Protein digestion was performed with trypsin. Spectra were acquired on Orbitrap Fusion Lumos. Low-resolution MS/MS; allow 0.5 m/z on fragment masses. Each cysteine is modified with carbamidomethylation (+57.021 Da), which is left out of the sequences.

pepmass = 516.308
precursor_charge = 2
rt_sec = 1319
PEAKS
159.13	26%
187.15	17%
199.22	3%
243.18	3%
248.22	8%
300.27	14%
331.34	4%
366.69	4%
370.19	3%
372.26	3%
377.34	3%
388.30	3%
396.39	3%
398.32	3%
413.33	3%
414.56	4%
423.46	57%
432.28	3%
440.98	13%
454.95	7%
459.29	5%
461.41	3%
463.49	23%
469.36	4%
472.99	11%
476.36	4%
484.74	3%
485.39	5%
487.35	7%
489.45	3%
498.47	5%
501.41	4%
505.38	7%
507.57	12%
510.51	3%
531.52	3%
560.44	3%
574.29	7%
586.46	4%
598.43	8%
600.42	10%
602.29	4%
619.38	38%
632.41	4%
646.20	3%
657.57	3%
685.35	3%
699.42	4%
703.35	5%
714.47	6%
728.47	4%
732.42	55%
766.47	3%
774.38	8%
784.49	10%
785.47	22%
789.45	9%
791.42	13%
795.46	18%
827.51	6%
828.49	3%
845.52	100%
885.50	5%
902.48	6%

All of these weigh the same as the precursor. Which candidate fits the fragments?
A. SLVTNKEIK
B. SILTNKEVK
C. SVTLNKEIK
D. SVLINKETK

D, that is, SVLINKETK.

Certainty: secure
Matched peaks: 248.22 [y_2], 377.34 [y_3], 505.38 [y_4], 619.38 [y_5], 732.42 [y_6], 845.52 [y_7], 423.46 [y_7++], 472.99 [y_8++], 187.15 [b_2], 300.27 [b_3], 413.33 [b_4], 784.49 [b_7], 885.50 [b_8], 487.35 [y_4-H2O], 714.47 [y_6-H2O], 827.51 [y_7-H2O], 766.47 [b_7-H2O], 159.13 [a_2], 507.57 [precursor-H2O++]